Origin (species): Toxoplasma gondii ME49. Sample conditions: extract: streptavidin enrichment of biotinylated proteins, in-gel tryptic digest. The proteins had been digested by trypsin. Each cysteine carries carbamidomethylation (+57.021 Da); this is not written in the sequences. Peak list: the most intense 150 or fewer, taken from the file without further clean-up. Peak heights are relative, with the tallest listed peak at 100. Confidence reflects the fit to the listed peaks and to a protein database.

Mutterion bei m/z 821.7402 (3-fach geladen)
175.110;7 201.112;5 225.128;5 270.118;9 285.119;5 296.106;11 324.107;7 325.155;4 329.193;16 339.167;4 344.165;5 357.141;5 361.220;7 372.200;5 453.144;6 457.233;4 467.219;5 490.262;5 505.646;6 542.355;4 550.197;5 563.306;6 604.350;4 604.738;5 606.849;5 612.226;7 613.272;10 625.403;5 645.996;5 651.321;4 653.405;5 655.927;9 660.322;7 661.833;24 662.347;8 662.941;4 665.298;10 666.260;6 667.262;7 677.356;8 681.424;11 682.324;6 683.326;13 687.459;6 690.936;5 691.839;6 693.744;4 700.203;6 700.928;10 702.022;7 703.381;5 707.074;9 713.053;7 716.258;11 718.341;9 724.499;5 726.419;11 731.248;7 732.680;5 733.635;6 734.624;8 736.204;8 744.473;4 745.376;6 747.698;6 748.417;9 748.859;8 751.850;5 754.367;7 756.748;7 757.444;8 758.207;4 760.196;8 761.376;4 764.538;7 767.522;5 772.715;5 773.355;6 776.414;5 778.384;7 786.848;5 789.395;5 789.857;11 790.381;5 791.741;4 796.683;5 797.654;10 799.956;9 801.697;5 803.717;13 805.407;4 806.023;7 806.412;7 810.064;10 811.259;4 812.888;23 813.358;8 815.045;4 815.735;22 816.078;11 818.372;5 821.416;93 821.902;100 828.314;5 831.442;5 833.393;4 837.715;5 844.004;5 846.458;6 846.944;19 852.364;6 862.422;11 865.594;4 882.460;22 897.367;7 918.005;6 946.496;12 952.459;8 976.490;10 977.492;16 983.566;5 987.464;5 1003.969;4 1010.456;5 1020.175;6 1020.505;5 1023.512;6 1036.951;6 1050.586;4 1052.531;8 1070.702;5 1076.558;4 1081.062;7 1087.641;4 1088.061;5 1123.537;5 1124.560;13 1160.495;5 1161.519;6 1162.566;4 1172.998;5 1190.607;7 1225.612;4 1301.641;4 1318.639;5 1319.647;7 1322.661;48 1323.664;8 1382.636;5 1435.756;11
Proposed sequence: QSSGPDGAAGSLLPTTAFQGGPHPGR (99%)
Elemental formula: C105H163N33O36
Calculated mass: 2462.1938 Da
Mass error: +2.0 ppm
Explained intensity: 21%
Bond coverage: 12 of 25
From protein: Uncharacterized protein (TGME49_313270, S8G2W7)
Species: Toxoplasma gondii
Precursor neutral mass: 2462.199 Da
Residues the ladder does not order: Q1-G4, P5-D6, G7-A8, G10-L12, A17-F18, Q19-G21, P22-H23, P24-R26
Matched peaks: 1322.661 [y13] | 661.833 [y13²⁺] | 815.735 [parent-H2O³⁺] | 882.460 [y18²⁺] | 846.944 [y17²⁺] | 329.193 [y3] | 1124.560 [y11] | 946.496 [y20²⁺] | 1435.756 [y14] | 1323.664 [y13 M+1] | 1052.531 [y22²⁺] | 612.226 [b7-NH3] | 660.322 [y7-NH3] | 897.367 [b11-H2O] | 563.306 [y5] | 1023.512 [y10] | 1123.537 [b13-H2O] | 357.141 [SGPD internal] | 1010.456 [b12-H2O] | 285.119 [b3-H2O] | 1225.612 [y12] | 805.407 [y8]
Probable co-eluting peptide: CYENVNCVLESVR, charge 2, m/z 821.37; its peaks: 361.220 [y3] | 453.144 [b3] | 490.262 [y4] | 666.260 [b5] | 976.490 [y8] | 1318.639 [y11]